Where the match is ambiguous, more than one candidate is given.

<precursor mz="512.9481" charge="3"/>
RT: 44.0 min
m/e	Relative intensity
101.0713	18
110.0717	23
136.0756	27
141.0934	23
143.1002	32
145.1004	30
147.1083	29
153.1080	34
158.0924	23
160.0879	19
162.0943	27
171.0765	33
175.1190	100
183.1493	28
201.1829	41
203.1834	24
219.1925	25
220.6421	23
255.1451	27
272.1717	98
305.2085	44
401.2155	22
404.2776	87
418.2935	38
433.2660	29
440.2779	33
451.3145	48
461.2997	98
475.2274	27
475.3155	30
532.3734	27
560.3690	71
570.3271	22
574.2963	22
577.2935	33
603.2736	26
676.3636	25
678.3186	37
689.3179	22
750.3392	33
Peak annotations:
175.1190 → y1 +R
272.1717 → y2 +P
401.2155 → y3 +E
603.2736 → y5 +SD
750.3392 → y6 +F
404.2776 → b1 +(itraq8)-V
461.2997 → b2 +G
560.3690 → b3 +V
158.0924 → y1-NH3
255.1451 → y2-NH3
532.3734 → a3
101.0713 → imm Q
Leading candidate: (itraq8)-VGVVQFSDEPR - firm, 99%
Modifications: an iTRAQ 8-plex tag on the N-terminus
Elemental formula: C61[13C]7H109N18[15N]O21
Precursor mass error: -1.7 ppm
Intensity explained: 43%
Bonds covered: 8 of 10
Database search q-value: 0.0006
Measured neutral mass: 1535.822 Da
Order not fixed by the main ion series: V4-Q5, S7-D8

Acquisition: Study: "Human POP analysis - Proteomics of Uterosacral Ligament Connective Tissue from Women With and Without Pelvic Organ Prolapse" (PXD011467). Sample from Homo sapiens. Recorded for this sample: material: uterosacral ligament connective tissue. Peptides were generated by digestion with trypsin. Spectrometer: Q Exactive.